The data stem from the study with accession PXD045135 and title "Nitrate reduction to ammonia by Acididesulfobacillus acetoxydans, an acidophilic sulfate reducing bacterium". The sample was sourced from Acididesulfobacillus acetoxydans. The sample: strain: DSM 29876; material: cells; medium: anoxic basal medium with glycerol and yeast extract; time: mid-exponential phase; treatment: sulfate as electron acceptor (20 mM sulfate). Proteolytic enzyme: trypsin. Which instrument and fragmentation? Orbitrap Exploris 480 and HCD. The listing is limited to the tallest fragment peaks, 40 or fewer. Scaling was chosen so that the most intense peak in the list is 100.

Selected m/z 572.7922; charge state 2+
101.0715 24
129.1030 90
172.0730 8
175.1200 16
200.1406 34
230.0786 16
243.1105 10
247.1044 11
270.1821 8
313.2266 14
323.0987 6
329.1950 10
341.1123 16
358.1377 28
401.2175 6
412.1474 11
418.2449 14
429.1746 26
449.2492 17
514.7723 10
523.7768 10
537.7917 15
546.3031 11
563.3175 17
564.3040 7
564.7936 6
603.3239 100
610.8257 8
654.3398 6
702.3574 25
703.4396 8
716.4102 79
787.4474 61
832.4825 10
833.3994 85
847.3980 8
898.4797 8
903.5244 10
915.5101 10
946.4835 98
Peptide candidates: {"DNQALGQTAAR": 0.99}
PTMs: none
Chemical formula: C45H77N17O18
Calculated monoisotopic mass: 1143.5632 Da
Matched intensity: 46%
Bonds covered: 7 of 10
Measured neutral mass: 1143.570 Da
Order taken from the database: D1-N2, T8-A10
Fragment matches: y6 = 603.3239; y7 = 716.4102; y8 = 787.4474; b3 = 358.1377; b4 = 429.1746; imm(Q) = 101.0715; y9-18^2 = 449.2492; b3-17 = 341.1123; b2 = 230.0786; y1 = 175.1200; y4 = 418.2449; y5 = 546.3031; b4-17 = 412.1474; y9 = 915.5101; y9-17 = 898.4797; y4-17 = 401.2175
Likely also present: GNAAELESVKK, charge 2, m/z 573.31; its peaks: b2 = 172.0730; b3 = 243.1105; y6 = 703.4396; y7 = 832.4825; y8 = 903.5244